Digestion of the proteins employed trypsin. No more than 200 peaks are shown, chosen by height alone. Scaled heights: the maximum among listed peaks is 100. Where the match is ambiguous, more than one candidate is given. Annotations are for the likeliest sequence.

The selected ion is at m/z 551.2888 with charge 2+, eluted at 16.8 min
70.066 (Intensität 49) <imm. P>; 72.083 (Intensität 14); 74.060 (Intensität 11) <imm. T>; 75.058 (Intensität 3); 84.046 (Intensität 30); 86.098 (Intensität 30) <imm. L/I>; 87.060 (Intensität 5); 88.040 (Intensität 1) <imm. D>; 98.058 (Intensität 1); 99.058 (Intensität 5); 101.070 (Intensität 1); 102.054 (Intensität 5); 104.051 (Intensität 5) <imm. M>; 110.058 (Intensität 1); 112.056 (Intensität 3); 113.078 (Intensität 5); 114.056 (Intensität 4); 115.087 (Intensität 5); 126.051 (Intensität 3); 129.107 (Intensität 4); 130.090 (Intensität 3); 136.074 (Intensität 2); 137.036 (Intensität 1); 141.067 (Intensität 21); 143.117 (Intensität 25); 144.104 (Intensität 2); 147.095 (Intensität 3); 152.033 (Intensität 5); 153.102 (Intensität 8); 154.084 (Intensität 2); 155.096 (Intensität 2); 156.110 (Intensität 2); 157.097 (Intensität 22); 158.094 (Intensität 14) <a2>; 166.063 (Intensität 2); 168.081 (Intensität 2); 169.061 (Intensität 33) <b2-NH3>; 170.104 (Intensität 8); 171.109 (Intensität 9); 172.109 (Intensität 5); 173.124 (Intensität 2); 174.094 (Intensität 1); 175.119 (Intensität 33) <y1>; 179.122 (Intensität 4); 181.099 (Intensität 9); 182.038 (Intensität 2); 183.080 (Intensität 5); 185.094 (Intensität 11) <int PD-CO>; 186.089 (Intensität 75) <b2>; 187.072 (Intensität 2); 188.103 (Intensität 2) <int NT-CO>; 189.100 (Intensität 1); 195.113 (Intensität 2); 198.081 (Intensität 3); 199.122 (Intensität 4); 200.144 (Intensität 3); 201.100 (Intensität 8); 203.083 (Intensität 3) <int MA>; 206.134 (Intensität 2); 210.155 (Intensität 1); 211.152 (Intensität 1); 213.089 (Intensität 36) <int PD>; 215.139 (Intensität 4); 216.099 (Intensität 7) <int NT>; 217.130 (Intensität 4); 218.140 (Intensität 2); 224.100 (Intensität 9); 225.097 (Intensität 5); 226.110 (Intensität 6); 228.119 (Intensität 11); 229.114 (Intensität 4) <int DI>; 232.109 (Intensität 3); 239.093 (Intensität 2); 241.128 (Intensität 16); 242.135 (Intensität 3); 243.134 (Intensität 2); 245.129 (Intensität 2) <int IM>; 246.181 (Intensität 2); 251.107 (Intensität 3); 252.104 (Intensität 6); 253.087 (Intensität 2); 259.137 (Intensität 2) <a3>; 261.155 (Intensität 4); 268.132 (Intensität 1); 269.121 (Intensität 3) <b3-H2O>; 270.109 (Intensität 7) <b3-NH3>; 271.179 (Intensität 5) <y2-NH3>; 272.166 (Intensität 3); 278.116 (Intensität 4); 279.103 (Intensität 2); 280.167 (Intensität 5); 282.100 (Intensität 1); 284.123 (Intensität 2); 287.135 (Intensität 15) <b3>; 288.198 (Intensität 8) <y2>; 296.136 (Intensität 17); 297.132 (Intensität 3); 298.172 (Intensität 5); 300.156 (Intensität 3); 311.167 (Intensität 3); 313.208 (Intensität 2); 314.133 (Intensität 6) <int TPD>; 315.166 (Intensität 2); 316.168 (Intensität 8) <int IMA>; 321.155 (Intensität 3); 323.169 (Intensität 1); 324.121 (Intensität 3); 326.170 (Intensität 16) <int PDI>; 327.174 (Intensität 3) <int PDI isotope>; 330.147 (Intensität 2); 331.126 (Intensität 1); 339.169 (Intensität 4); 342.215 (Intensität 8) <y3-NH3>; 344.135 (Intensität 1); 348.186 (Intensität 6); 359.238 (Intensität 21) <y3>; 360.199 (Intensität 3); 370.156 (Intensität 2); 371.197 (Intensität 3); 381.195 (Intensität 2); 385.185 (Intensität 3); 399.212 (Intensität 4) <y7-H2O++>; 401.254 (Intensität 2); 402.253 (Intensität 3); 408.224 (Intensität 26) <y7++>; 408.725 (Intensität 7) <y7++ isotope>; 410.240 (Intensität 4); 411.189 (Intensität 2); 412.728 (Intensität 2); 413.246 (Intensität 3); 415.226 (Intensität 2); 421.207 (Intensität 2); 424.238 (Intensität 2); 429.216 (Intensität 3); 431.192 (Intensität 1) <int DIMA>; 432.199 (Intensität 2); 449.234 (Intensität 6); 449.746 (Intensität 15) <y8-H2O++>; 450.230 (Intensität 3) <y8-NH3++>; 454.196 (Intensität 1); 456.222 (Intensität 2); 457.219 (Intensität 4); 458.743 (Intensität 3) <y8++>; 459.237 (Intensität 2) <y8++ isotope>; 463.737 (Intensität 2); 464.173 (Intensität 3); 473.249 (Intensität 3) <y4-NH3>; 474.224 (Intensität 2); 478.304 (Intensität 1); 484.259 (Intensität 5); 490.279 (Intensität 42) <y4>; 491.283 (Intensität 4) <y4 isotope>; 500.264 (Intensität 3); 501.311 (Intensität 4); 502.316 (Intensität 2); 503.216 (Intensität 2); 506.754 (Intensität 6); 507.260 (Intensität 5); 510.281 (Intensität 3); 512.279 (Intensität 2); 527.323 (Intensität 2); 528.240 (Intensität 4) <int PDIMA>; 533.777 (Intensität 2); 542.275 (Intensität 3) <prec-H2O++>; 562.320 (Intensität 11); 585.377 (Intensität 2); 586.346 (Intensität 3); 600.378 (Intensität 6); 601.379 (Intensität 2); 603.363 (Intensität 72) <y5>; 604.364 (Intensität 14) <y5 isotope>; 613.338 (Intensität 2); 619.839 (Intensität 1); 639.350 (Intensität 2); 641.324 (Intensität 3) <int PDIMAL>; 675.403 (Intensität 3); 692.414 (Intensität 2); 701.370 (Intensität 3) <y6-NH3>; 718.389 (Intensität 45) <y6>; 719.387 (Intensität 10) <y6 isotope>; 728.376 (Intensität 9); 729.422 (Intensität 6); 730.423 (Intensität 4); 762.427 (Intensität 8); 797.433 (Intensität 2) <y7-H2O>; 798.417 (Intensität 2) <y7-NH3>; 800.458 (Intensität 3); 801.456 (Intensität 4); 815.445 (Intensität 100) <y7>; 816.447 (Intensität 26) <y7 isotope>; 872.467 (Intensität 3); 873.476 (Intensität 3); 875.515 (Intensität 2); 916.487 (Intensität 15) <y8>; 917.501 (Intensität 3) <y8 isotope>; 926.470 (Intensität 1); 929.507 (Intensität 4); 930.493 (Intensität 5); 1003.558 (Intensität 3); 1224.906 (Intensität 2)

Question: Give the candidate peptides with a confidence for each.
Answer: {"ANTPDIMALR": 0.99}